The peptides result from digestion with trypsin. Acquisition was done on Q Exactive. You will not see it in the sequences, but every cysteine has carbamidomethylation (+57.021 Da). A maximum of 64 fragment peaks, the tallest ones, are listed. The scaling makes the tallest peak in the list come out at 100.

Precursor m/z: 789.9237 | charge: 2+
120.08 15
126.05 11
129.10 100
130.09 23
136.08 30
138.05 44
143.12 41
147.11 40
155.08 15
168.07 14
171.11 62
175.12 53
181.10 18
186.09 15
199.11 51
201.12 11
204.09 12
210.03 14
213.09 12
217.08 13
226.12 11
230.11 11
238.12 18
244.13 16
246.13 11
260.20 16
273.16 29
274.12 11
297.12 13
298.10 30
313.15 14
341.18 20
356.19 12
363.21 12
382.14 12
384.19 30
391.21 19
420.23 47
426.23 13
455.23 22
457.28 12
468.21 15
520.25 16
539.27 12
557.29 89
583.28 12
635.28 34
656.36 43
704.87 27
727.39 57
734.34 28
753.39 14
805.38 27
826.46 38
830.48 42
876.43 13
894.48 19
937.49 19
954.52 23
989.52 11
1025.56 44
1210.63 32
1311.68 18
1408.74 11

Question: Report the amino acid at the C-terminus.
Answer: Residue: lysine (K).

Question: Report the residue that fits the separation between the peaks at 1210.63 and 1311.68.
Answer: The spacing comes out at 101.05. That corresponds to threonine (T), residue mass 101.05.

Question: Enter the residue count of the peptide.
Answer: A total of 15 residues.

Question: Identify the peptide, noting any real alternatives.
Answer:
* GLPTGQAQVAVHCLK - secure, 99%

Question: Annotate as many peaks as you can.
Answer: {"129.10": "y1-H2O", "130.09": "y1-NH3", "143.12": "a2", "147.11": "y1", "171.11": "b2", "181.10": "PT-H2O internal", "186.09": "GQ internal", "199.11": "PT internal", "246.13": "CL-CO internal", "260.20": "y2", "274.12": "CL internal", "298.10": "HC internal", "384.19": "PTGQ internal", "420.23": "y3", "426.23": "b5", "455.23": "PTGQA internal", "468.21": "AVHC internal", "539.27": "y4-H2O", "557.29": "y4", "583.28": "PTGQAQ internal", "656.36": "y5", "704.87": "y13(2+)", "727.39": "y6", "753.39": "b8", "826.46": "y7", "937.49": "y8-NH3", "954.52": "y8", "1025.56": "y9", "1210.63": "y11", "1311.68": "y12", "1408.74": "y13"}